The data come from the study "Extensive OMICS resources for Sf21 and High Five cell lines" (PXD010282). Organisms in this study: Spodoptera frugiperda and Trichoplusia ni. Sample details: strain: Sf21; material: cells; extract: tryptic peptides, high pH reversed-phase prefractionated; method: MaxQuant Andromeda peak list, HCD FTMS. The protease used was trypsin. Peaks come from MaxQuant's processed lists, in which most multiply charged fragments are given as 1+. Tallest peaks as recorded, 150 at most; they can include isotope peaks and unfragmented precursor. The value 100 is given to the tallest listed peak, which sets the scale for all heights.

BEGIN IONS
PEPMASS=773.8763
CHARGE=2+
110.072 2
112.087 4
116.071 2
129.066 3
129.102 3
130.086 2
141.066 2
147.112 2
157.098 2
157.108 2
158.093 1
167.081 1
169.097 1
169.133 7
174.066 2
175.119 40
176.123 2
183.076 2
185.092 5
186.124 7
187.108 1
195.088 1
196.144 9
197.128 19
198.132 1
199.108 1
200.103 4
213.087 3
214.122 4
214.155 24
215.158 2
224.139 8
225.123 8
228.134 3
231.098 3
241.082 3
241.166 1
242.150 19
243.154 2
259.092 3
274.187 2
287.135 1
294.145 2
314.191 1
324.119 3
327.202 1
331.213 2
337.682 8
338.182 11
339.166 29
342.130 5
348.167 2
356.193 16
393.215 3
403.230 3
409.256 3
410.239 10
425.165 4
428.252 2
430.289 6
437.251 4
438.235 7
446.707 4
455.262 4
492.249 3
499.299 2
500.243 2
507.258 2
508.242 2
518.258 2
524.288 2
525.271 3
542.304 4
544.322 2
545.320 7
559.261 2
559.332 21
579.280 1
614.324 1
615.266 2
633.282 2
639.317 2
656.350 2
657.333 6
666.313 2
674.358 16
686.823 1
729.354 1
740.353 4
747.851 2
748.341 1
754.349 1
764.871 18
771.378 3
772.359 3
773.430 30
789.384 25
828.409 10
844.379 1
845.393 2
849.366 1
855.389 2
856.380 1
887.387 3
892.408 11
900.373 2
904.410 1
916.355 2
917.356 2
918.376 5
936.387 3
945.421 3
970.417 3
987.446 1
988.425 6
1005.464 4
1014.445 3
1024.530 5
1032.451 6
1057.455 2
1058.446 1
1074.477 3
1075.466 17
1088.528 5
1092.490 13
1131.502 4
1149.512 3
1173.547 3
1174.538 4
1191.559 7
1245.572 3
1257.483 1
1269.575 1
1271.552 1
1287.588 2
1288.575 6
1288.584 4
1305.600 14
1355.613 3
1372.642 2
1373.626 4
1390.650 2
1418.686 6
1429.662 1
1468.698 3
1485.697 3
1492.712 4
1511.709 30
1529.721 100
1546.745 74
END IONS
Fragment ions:
175.119,y1
430.289,y3
559.332,y4
674.358,y5
789.384,y6
904.410,y7
1005.464,y8
1092.490,y9
1191.559,y10
1305.600,y11
1418.686,y12
242.150,b2
356.193,b3
455.262,b4
988.425,b9
1372.642,b12
686.823,b12++
157.108,y1-H2O
158.093,y1-NH3
314.191,y2-NH3
542.304,y4-NH3
656.350,y5-H2O
657.333,y5-NH3
771.378,y6-H2O
887.387,y7-NH3
987.446,y8-H2O
1074.477,y9-H2O
1075.466,y9-NH3
1173.547,y10-H2O
1174.538,y10-NH3
1287.588,y11-H2O
1288.575,y11-NH3
224.139,b2-H2O
225.123,b2-NH3
338.182,b3-H2O
339.166,b3-NH3
437.251,b4-H2O
438.235,b4-NH3
524.288,b5-H2O
525.271,b5-NH3
740.353,b7-H2O
855.389,b8-H2O
970.417,b9-H2O
1355.613,b12-NH3
214.155,a2
764.871,precursor-H2O++
1546.745,precursor
169.097,int(VS-H2O)
187.108,int(VS)
228.134,int(LN)
327.202,int(LNV)
500.243,int(DEVR)
112.087,imm R-NH3
176.123,y1 M+1
215.158,a2 M+1
243.154,b2 M+1
Assignment: QLNVSTDDDEVRR 99%
Calculated monoisotopic mass: 1545.7383 Da
Precursor error: -0.2 ppm
Matched intensity: 52%
Bonds covered: 11 of 12
Neutral mass: 1545.738 Da